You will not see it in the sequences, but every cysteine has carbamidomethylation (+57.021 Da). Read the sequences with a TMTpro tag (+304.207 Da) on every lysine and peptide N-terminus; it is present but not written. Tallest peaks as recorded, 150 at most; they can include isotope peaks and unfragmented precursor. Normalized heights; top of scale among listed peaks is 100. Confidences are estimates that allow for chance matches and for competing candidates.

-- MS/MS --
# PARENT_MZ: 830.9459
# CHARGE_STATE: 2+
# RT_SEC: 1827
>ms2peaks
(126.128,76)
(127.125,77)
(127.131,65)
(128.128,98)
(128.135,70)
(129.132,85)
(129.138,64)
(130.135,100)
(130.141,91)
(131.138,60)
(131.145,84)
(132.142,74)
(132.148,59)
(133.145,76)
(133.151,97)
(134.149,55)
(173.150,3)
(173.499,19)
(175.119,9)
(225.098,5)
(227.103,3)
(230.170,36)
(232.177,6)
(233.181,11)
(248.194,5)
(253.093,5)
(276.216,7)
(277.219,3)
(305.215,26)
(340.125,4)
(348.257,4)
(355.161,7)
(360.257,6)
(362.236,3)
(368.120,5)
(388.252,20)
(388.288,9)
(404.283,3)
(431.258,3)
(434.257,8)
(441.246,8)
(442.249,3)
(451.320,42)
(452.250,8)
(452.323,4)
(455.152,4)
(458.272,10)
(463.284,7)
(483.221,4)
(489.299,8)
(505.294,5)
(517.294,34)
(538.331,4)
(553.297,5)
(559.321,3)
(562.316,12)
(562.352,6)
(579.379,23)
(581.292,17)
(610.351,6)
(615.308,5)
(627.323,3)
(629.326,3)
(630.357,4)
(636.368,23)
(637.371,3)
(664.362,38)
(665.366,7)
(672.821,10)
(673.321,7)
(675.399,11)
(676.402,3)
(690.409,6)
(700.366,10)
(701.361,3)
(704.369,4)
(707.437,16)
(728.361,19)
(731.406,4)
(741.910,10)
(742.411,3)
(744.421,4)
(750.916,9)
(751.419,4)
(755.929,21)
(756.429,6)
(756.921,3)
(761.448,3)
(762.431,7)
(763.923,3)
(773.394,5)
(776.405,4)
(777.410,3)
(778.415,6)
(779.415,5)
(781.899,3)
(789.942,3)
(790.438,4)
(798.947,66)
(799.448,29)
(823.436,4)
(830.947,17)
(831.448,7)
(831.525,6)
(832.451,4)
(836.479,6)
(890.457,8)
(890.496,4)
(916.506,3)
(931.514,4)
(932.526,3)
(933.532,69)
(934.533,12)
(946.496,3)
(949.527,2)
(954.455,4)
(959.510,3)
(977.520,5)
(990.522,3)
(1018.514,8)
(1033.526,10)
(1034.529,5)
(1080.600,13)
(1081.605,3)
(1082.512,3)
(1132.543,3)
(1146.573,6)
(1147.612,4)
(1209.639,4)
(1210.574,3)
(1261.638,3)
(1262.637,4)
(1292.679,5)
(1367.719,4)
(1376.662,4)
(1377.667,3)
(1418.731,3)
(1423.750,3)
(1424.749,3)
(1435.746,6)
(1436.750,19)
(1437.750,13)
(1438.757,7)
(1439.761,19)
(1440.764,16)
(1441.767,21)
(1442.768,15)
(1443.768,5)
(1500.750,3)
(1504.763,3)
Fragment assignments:
m/z 451.32: y1 +K
m/z 579.38: y2 +Q
m/z 707.44: y3 +Q
m/z 836.48: y4 +E
m/z 933.53: y5 +P
m/z 1080.60: y6 +F
m/z 1209.64: y7 +E
m/z 452.25: b1 +M[+15.9949]
m/z 581.29: b2 +E
m/z 728.36: b3 +F
m/z 954.46: b5 +PE
m/z 1082.51: b6 +Q
m/z 1210.57: b7 +Q
m/z 562.35: y2-NH3
m/z 690.41: y3-NH3
m/z 916.51: y5-NH3
m/z 517.29: b2-CH4SO
m/z 664.36: b3-CH4SO
m/z 890.46: b5-CH4SO
m/z 1018.51: b6-CH4SO
m/z 1146.57: b7-CH4SO
m/z 553.30: a2
m/z 700.37: a3
m/z 798.95: prec-CH4SO^2+
m/z 830.95: prec^2+
m/z 355.16: int(PEQ)
m/z 483.22: int(PEQQ)
m/z 305.22: intact tag
m/z 126.13: reporter
m/z 127.13: reporter
m/z 127.13: reporter
m/z 128.13: reporter
m/z 128.14: reporter
m/z 129.13: reporter
m/z 129.14: reporter
m/z 130.14: reporter
m/z 130.14: reporter
m/z 131.14: reporter
m/z 131.15: reporter
m/z 132.14: reporter
m/z 132.15: reporter
m/z 133.15: reporter
m/z 133.15: reporter
m/z 134.15: reporter
m/z 452.32: y1 iso1
m/z 665.37: b3-CH4SO iso1
m/z 799.45: prec-CH4SO^2+ iso1
m/z 831.45: prec^2+ iso1
m/z 934.53: y5 iso1
m/z 1081.61: y6 iso1
Best match: M[+15.9949]EFPEQQK
Match confidence: 0.99
PTMs: oxidation on M1; Formula: C61[13C]14H119N13[15N]4O22S; Intensity explained: 73%; Bond coverage: 7 of 7; From protein: Microtubule-associated protein 2 (Map2, P15146); Protein positions: 159-166; Taxon: Rattus norvegicus; Measured neutral mass: 1659.877 Da; Residues the ladder does not order: none

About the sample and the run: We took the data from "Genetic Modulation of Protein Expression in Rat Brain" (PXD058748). Biological source: Rattus norvegicus. Experimental condition: material: whole brain. Proteolysis: trypsin. How were the spectra acquired? On Orbitrap Fusion, using HCD.